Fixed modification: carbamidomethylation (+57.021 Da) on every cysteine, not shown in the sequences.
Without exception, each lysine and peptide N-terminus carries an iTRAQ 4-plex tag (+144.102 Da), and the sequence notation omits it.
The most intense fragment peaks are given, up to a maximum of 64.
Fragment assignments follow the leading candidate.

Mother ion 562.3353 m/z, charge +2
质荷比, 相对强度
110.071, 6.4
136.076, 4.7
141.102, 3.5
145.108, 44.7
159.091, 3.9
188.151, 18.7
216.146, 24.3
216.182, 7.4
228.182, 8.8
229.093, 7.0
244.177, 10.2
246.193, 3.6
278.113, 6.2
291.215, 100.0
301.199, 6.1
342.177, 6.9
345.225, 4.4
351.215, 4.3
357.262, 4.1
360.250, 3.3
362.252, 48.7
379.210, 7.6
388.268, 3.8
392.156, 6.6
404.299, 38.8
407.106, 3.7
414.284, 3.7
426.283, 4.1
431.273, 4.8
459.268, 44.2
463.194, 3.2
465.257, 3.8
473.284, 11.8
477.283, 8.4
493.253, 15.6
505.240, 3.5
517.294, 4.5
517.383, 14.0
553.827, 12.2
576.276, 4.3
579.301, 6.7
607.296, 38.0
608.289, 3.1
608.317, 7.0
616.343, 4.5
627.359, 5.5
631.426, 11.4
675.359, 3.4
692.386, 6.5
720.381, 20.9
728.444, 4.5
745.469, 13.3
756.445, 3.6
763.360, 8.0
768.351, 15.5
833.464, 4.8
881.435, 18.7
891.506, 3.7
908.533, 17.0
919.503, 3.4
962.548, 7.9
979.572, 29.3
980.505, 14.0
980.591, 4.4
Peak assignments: 291.215 [y1], 404.299 [y2], 517.383 [y3], 631.426 [y4], 745.469 [y5], 908.533 [y6], 216.146 [b1], 379.210 [b2], 493.253 [b3], 607.296 [b4], 720.381 [b5], 833.464 [b6], 728.444 [y5-NH3], 891.506 [y6-NH3], 188.151 [a1], 351.215 [a2], 465.257 [a3], 579.301 [a4], 692.386 [a5], 553.827 [parent-NH3++], 229.093 [int NN], 278.113 [int YN], 342.177 [int NNL], 392.156 [int YNN], 505.240 [int YNNL], 136.076 [immonium Y], 145.108 [cleaved tag]
Candidates, best first:
#1 AYNNLIK | probable, 90%
Modified residues: only the fixed ones
Elemental formula: C46[13C]6H86N12[15N]2O13
Explained intensity: 57%
Cleavages seen: 6 of 6
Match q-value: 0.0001
Source protein: Carnitine O-acetyltransferase (Crat, P47934)
Protein positions: 262-268

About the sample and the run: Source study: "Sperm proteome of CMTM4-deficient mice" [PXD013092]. The sample originates from Mus musculus. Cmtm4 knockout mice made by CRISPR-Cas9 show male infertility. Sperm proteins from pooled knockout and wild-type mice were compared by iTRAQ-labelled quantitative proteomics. Sample details: material: sperm; itraq mix: Cmtm4 knockout and wild type. The proteins were cleaved with trypsin. Instrument | Q Exactive.